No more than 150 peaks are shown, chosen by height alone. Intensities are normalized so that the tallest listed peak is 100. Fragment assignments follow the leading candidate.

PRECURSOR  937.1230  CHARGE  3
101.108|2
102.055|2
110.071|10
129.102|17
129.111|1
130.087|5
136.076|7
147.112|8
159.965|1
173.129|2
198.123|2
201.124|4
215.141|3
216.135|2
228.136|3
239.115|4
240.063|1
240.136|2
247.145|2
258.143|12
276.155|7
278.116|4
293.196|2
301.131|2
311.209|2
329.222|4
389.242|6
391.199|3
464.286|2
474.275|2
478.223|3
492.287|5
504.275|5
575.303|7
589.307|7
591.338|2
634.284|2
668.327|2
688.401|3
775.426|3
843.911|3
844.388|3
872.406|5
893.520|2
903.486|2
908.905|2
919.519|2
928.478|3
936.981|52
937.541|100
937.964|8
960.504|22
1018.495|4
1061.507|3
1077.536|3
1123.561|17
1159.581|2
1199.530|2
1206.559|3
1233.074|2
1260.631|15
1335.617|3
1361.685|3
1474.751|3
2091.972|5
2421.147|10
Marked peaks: 101.108 a(1), 102.055 imm(E), 110.071 imm(H), 129.102 y(1)-H2O, 130.087 y(1)-NH3, 136.076 imm(Y), 147.112 y(1), 173.129 int(SI-CO), 198.123 b(2)-H2O, 201.124 int(SI), 215.141 int(LT), 216.135 b(2), 228.136 int(NL), 239.115 int(TH), 258.143 y(2)-H2O, 276.155 y(2), 278.116 int(YN), 301.131 int(HY), 311.209 b(3)-H2O, 329.222 b(3), 389.242 y(3), 391.199 int(IYN), 474.275 b(4)-H2O, 492.287 b(4), 504.275 y(4), 575.303 y(5), 589.307 b(5)-NH3, 688.401 y(6), 775.426 y(7), 843.911 b(14)^2+, 903.486 y(8), 960.504 y(9), 1061.507 b(18)^2+, 1077.536 b(9), 1123.561 y(10), 1206.559 b(10), 1260.631 y(11), 1335.617 b(11), 1361.685 y(12), 1474.751 y(13), 2421.147 b(21)
First choice: KSIYNLNEDEELTHYGQSLADIEK
Reliability: very strong, 99%
Other possibilities: n/a
Modifications: none | Elemental formula: C122H189N31O45 | Error: +0.6 ppm | Share of listed intensity explained: 52% | Cleavages seen: 18 of 23 | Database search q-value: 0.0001 | Order not shown by the fragments: K1-S2, N5-D9

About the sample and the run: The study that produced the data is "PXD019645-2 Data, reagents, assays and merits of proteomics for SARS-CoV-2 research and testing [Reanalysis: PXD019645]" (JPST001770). enzyme=trypsin. The mass spectrometer used for acquisition was Orbitrap Fusion Lumos.